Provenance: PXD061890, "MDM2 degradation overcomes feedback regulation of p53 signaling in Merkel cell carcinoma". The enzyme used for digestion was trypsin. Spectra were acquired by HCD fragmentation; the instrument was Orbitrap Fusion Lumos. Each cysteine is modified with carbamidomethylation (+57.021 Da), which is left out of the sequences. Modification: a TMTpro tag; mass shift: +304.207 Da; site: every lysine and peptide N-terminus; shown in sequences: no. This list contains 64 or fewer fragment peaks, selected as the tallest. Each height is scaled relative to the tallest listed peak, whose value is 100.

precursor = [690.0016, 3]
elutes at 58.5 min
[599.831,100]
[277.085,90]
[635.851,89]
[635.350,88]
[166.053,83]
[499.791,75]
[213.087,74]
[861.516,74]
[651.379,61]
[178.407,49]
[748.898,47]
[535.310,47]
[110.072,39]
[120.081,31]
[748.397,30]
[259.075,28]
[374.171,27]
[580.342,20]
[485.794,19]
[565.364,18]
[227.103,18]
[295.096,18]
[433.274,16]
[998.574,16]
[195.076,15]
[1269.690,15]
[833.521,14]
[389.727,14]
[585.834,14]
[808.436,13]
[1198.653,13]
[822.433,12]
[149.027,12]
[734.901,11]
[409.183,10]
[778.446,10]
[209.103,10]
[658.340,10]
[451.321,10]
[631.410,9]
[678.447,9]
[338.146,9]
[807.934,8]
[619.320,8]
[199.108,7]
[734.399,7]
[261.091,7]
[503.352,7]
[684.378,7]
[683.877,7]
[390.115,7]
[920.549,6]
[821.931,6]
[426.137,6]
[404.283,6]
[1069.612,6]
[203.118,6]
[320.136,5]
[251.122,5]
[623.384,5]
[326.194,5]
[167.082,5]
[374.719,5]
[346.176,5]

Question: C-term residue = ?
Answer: Residue: methionine (M).

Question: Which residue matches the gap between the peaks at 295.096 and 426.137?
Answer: Peak-to-peak difference 131.041; matches methionine (M), residue mass 131.040.

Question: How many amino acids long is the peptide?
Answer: 15 amino acid residues.

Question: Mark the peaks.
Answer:
* 166.053 = y1
* 295.096 = y2
* 426.137 = y3
* 433.274 = b1
* 580.342 = b2
* 651.379 = b3
* 861.516 = b5
* 998.574 = b6
* 499.791 = b6(2+)
* 1069.612 = b7
* 535.310 = b7(2+)
* 1198.653 = b8
* 599.831 = b8(2+)
* 1269.690 = b9
* 635.350 = b9(2+)
* 683.877 = b10(2+)
* 748.397 = b11(2+)
* 821.931 = b12(2+)
* 277.085 = y2-H2O
* 623.384 = a3
* 833.521 = a5
* 199.108 = int. PE-CO
* 209.103 = int. HA
* 227.103 = int. PE
* 261.091 = int. ME
* 320.136 = int. HAE-H2O
* 338.146 = int. HAE
* 374.171 = int. PEF
* 409.183 = int. HAEA
* 619.320 = int. PIHAEA
* 110.072 = imm. H
* 120.081 = imm. F
* 635.851 = b9(2+)+i
* 684.378 = b10(2+)+i
* 748.898 = b11(2+)+i
* 822.433 = b12(2+)+i

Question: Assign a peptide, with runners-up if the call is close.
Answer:
1) QFAPIHAEAPEFMEM[+15.9949] (prob. 99%)

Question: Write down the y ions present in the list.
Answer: y1, y2 and y3.

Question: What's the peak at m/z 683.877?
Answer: The signal at m/z 683.877 corresponds to b10(2+), namely the first 10 residues (QFAPIHAEAP), charge 2+.

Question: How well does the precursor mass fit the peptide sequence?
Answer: A theoretical m/z of 689.9995 puts the error at +3.1 ppm.